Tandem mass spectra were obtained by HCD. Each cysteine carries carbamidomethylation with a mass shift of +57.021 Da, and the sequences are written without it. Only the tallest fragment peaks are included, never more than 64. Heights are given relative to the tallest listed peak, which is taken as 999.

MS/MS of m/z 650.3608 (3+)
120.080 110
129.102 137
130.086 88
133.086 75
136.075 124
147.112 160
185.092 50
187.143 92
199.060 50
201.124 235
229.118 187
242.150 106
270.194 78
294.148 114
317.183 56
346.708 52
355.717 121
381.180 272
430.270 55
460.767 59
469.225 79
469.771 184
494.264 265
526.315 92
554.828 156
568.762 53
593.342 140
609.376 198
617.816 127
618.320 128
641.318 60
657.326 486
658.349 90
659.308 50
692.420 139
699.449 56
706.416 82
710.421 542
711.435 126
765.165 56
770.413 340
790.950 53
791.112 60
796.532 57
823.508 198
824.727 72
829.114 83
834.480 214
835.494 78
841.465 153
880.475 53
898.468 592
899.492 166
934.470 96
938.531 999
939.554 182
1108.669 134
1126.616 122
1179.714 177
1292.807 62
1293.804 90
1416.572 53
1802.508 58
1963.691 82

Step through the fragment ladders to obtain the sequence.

The precursor at m/z 650.3608 with charge 3+ has a neutral mass of 1948.061 Da.

y-ion ladder, read starting at the C-terminus, from H2O plus a proton (19.018):
y1 147.112: +128.094 = K
y2 294.148: +147.036 = M(+15.99)
y3 381.180: +87.032 = S
y4 494.264: +113.084 = L/I
y5 657.326: +163.062 = Y
y6 770.413: +113.087 = L/I
y7 841.465: +71.052 = A
y8 898.468: +57.003 = G
Step from the last y ion to MH+: 1050.60 = an unread stretch

Starting from a proton (1.007), the b series reads from the N-terminus:
b2 270.194: +269.187 = a gap that could be L/I + R
b ion 609.376: +339.182 = an unread stretch
b ion 710.421: +101.045 = T
b ion 823.508: +113.087 = L/I
b ion 938.531: +115.023 = D

Between the cleavages of b 938.531 and y 898.468, by the precursor mass: 113.08 = L/I

What the steps support is <269.187><339.182>TLDLGALYLSM(+15.99)K; they leave the rest open. Each L may be isoleucine.

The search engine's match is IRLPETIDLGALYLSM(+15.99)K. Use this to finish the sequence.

269.187 Da is IR, whose residues add up to 269.185.
339.182 Da is LPE, whose residues add up to 339.179.
Total: 1948.070 Da calculated, 1948.061 Da from the precursor.

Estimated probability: 99%
Ions assigned: b8 at 938.531, y8 at 898.468, b6 at 710.421, y5 at 657.326, y6 at 770.413, y3 at 381.180, y4 at 494.264, LS internal at 201.124, b5 at 609.376, b7 at 823.508, ID internal at 229.118, b8²⁺ at 469.771, y1 at 147.112, b10²⁺ at 554.828, y7 at 841.465, b6-H2O at 692.420, y1-H2O at 129.102, Y immonium at 136.075, b6²⁺ at 355.717, y2 at 294.148, LGA internal at 242.150, b9²⁺ at 526.315, y1-NH3 at 130.086, y6-CH4SO at 706.416, b2 at 270.194, b8-H2O²⁺ at 460.767, y3-CH4SO at 317.183, y4-CH4SO at 430.270, y8-H2O at 880.475, b6-H2O²⁺ at 346.708